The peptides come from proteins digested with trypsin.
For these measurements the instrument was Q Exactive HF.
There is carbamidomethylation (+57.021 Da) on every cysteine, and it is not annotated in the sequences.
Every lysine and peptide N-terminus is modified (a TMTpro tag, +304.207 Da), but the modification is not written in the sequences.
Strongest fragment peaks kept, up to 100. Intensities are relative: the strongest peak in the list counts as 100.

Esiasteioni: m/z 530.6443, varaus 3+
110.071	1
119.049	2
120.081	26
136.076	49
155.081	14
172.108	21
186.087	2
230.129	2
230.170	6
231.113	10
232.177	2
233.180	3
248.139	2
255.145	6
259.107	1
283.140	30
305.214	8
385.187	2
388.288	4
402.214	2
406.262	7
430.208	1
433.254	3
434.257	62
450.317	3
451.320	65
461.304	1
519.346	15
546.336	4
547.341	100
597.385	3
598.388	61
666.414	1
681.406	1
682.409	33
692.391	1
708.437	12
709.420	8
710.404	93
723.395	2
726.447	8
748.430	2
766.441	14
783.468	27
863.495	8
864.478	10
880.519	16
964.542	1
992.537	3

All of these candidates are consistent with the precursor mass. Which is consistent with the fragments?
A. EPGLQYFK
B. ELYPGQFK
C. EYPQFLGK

B

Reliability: very strong
Explained peaks: 451.320 y1; 598.388 y2; 726.447 y3; 783.468 y4; 880.519 y5; 434.257 b1; 547.341 b2; 710.404 b3; 864.478 b5; 992.537 b6; 708.437 y3-H2O; 709.420 y3-NH3; 766.441 y4-NH3; 863.495 y5-NH3; 692.391 b3-H2O; 406.262 a1; 519.346 a2; 682.409 a3; 964.542 a6; 155.081 internal PG; 186.087 internal GQ; 283.140 internal PGQ; 430.208 internal PGQF; 120.081 imm. F; 136.076 imm. Y; 305.214 cleaved tag